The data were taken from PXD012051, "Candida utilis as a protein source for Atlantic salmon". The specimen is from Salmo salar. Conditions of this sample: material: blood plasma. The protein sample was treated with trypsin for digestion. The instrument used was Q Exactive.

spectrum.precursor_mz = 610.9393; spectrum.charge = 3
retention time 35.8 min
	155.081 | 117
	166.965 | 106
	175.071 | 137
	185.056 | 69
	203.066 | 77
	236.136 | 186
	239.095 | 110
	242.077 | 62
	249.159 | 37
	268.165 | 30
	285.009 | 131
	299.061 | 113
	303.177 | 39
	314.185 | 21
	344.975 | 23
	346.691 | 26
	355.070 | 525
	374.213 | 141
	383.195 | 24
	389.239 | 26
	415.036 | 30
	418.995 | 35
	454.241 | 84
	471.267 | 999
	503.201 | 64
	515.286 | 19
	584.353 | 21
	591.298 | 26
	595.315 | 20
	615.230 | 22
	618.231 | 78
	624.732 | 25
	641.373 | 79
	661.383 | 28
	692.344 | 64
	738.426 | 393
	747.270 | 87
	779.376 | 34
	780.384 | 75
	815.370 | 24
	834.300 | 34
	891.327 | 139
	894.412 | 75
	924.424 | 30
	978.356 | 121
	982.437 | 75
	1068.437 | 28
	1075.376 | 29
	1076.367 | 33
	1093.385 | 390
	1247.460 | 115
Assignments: 303.177 (y3 +GAR), 374.213 (y4 +A), 471.267 (y5 +P), 236.136 (y5++), 584.353 (y6 +I), 641.373 (y7 +G), 738.426 (y8 +P), 203.066 (b2 +DS), 978.356 (b9), 1093.385 (b10 +D), 1247.460 (b12 +PG), 454.241 (y5-NH3), 185.056 (b2-H2O), 242.077 (b3-H2O), 1075.376 (b10-H2O), 1076.367 (b10-NH3), 615.230 (b12-H2O++), 175.071 (a2), 155.081 (int(PG)), 268.165 (int(PGI)), 383.195 (int(DPGI)), 503.201 (int(DRC(+57.02)A))
Match: DSGSEDRC(+57.02)ADPGIPAGAR (prob. 90%)
Mods: carbamidomethylation on C8 | Molecular formula: C71H115N25O30S | Error: -0.1 ppm | Cleavages seen: 8 of 17 | From protein: C3/C5 convertase (LOC106563698, A0A1S3L2E5) | Protein's organism: Salmo salar | Neutral mass: 1829.796 Da | Residues whose order the peaks leave open: D1-S2, G3-A9, G16-R18